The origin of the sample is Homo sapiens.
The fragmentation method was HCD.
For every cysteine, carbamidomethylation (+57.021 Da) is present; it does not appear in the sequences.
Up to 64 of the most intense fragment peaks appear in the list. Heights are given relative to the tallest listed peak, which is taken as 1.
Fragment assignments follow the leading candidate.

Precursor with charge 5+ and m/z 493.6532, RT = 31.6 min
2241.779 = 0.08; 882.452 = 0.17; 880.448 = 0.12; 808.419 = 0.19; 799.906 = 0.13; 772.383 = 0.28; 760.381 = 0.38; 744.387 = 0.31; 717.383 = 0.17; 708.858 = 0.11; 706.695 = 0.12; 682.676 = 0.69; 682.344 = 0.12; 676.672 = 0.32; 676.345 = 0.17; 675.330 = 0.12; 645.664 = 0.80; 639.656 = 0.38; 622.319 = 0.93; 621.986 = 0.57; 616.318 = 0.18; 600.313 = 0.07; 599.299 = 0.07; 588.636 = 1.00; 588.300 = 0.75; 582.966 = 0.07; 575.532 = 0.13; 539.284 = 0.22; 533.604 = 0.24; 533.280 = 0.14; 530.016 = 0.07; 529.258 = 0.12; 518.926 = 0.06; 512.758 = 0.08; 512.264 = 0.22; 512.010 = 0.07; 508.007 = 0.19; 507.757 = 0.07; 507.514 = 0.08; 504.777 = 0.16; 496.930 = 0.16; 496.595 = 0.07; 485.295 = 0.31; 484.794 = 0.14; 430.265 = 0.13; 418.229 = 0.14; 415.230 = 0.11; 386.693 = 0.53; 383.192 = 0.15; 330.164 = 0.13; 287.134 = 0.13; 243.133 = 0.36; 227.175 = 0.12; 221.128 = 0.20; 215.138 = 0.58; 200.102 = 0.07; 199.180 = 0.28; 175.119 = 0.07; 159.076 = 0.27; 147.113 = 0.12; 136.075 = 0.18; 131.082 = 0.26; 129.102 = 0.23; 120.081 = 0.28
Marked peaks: [(120.081, "F immonium"), (136.075, "Y immonium"), (215.138, "a2"), (243.133, "b2"), (287.134, "internal SAQ"), (330.164, "b3"), (383.192, "b4-H2O"), (496.595, "y12 3+"), (496.930, "y12 3+ 13C"), (504.777, "y8 2+"), (529.258, "b5"), (539.284, "y13 3+"), (582.966, "b15 3+"), (588.300, "y14 3+"), (588.636, "y14 3+ 13C"), (621.986, "y15 3+"), (622.319, "y15 3+ 13C"), (645.664, "y16 3+"), (708.858, "y11 2+"), (717.383, "y6"), (744.387, "y12 2+"), (799.906, "y13-NH3 2+"), (808.419, "y13 2+"), (880.448, "y7")]
Best hit: LESAQATFQAHRDKYEKLRGD selected as M+1
Certainty: 0.90
Mods: none
Matched intensity: 51%
Backbone bonds with an ion: 11 of 20
Source protein: Arfaptin-2 (ARFIP2, P53365)
Organism: Homo sapiens
Neutral mass: 2463.230 Da (M+1 peak)
Residues the ladder does not order: L1-E2, A4-Q5, H11-D13, E16-D21